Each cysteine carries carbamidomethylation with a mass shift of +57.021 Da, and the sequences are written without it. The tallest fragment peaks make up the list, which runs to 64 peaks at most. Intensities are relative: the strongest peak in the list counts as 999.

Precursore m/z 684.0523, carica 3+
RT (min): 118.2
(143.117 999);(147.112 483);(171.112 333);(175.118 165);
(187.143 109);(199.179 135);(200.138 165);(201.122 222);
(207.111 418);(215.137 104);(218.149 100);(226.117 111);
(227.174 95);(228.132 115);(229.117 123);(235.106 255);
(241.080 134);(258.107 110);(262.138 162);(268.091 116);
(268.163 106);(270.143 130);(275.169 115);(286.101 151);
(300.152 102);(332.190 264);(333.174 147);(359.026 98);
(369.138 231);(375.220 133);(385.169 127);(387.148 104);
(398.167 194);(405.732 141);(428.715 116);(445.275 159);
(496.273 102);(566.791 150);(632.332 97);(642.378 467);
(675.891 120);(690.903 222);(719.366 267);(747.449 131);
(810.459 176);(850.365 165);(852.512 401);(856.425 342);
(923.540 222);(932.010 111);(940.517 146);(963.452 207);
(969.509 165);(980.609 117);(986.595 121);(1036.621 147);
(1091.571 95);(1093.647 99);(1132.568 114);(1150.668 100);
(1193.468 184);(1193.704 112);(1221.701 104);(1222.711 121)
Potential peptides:
1. GIEEQLGTEIKPIPGIIDK	almost certain, 99%
Mods: none | Monoisotopic mass: 2049.1358 Da | Precursor mass error: -0.3 ppm | Bonds covered: 10 of 18 | From protein: RNA helicase (DDX6, A0A671XVC4) | Organism: Sparus aurata | Residues the ladder does not order: G1-I2, E4-Q5, G7-I10, P12-I13, P14-I16
Matched peaks:
143.117 → a2
147.112 → y1
642.378 → y6
852.512 → y8
171.112 → b2
369.138 → int(EEQ-H2O)
690.903 → y13^2+
262.138 → y2
940.517 → y17^2+
375.220 → y3
747.449 → y14^2+
980.609 → y9
932.010 → y17-NH3^2+
268.163 → int(IPG)
387.148 → int(EEQ)
496.273 → int(PGIID)
300.152 → b3

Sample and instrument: Material from Sparus aurata was analysed. Recorded for this sample: material: skin mucus; treatment: repeated net-handling. For digestion, trypsin was used. The instrument was Q Exactive.